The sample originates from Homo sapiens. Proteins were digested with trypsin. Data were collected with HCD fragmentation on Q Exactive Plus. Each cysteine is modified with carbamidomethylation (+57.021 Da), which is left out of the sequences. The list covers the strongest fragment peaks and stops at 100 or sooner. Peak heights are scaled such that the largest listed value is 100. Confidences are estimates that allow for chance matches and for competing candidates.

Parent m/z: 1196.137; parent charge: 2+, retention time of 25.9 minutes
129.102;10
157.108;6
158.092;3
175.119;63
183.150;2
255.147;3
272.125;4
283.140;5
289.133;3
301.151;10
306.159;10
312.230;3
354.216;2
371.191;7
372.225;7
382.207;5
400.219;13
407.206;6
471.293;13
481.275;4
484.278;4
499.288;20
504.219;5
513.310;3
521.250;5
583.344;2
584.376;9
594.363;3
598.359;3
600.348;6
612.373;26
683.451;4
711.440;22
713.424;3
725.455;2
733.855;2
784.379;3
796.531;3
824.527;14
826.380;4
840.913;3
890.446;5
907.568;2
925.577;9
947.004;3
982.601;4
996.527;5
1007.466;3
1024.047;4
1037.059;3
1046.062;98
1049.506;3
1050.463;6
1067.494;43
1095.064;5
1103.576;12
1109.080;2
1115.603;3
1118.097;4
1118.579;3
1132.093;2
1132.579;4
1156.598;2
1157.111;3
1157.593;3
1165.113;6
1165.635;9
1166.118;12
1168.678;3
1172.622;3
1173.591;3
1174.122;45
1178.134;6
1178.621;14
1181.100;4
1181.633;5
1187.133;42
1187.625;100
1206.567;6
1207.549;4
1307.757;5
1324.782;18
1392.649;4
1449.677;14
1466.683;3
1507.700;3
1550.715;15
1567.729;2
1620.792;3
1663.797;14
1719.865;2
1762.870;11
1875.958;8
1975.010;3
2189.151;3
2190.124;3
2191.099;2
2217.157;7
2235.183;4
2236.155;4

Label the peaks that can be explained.
* 157.108 = y1-H2O
* 158.092 = y1-NH3
* 175.119 = y1
* 272.125 = internal-GDV
* 283.140 = b3-H2O
* 289.133 = y2-NH3
* 301.151 = b3
* 306.159 = y2
* 312.230 = internal-VVI
* 371.191 = internal-GDVV
* 372.225 = a4
* 382.207 = b4-H2O
* 400.219 = b4
* 407.206 = y3
* 471.293 = a5
* 481.275 = b5-H2O
* 499.288 = b5
* 504.219 = y4-NH3
* 521.250 = y4
* 584.376 = a6
* 594.363 = b6-H2O
* 612.373 = b6
* 711.440 = b7
* 733.855 = y13^2
* 784.379 = y14^2
* 796.531 = a8
* 824.527 = b8
* 826.380 = y7
* 840.913 = y15^2
* 890.446 = y16^2
* 907.568 = b9-H2O
* 925.577 = b9
* 947.004 = y17^2
* 982.601 = b10
* 996.527 = y18^2
* 1037.059 = y19-H2O^2
* 1046.062 = y19^2
* 1050.463 = y10-NH3
* 1067.494 = y10
* 1095.064 = y20-NH3^2
* 1103.576 = y20^2
* 1109.080 = b21^2
* 1132.093 = y21^2
* 1168.678 = b11
* 1187.133 = prec-H2O^2
* 1187.625 = prec-NH3^2
* 1206.567 = y11-NH3
* 1307.757 = b12-NH3
* 1324.782 = b12
* 1392.649 = y12-NH3
* 1449.677 = y13-NH3
* 1466.683 = y13
* 1550.715 = y14-NH3
* 1567.729 = y14
* 1663.797 = y15-NH3
* 1762.870 = y16-NH3
* 1875.958 = y17-NH3
* 1975.010 = y18-NH3
* 2189.151 = y20-NH3
* 2217.157 = b21

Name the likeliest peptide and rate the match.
{"KGDVVIVLTGWRPGSGFTNTMR": 0.99}

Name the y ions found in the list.
y1, y2, y3, y4, y7, y10, y13, y14, y15, y16, y17, y18, y19, y20 and y21.

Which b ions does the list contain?
b3, b4, b5, b6, b7, b8, b9, b10, b11, b12 and b21.

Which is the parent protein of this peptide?
Pyruvate kinase PKM (PKM, P14618), residues 505 to 526.